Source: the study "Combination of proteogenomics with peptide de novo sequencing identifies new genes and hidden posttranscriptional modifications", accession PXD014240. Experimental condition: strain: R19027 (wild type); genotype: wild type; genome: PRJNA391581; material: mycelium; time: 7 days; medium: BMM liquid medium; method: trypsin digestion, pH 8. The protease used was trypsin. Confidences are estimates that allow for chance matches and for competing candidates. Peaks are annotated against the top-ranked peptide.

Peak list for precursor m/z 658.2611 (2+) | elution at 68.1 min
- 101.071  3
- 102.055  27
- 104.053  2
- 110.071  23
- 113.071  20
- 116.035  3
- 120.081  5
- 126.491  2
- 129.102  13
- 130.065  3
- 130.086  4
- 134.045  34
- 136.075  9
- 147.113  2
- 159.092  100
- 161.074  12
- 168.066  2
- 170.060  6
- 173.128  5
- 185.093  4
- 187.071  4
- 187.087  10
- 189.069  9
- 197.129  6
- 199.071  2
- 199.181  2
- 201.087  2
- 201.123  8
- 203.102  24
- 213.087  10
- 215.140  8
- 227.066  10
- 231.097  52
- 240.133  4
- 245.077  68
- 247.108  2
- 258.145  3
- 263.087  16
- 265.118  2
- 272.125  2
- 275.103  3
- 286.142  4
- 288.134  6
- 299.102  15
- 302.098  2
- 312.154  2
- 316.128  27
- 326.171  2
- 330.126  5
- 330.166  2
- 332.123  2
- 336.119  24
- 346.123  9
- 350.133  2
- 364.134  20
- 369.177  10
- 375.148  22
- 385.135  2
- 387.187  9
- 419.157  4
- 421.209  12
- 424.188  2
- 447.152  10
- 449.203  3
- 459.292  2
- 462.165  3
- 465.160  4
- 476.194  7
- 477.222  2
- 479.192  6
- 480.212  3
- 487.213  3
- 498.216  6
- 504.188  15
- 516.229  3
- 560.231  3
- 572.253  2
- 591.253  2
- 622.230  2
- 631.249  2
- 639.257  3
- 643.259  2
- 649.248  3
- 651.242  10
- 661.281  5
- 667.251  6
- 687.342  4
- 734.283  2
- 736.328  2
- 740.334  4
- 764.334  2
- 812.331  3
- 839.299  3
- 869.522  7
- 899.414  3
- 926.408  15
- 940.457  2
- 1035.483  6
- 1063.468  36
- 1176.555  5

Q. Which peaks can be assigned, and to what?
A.
* 102.055 = imm. E
* 104.053 = imm. M
* 116.035 = y1-H2O
* 134.045 = y1
* 136.075 = imm. Y
* 159.092 = imm. W
* 161.074 = a2
* 189.069 = b2
* 245.077 = y2-H2O
* 263.087 = y2
* 312.154 = internal-DIT-H2O
* 330.166 = internal-DIT
* 332.123 = internal-EYG-H2O
* 336.119 = internal-YGD
* 346.123 = y3-H2O
* 350.133 = internal-EYG
* 364.134 = y3
* 375.148 = b3
* 387.187 = internal-GDIT
* 449.203 = internal-YGDI
* 465.160 = internal-EYGD
* 476.194 = a4
* 477.222 = y4
* 479.192 = internal-WEY
* 504.188 = b4
* 631.249 = y6-H2O
* 639.257 = a5
* 649.248 = parent-H2O++
* 667.251 = b5
* 812.331 = y7
* 839.299 = b7

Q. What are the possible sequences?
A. GMWEYGDITED (prob. 0.99)

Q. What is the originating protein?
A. Probable endonuclease LCL3 (SMACR_05033, A0A8S9A2R0), residues 871 to 881.

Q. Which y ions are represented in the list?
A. y1, y2, y3, y4 and y7.

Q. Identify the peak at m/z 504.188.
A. For m/z 504.188, the assignment is b4: the first 4 residues (GMWE), charge 1+.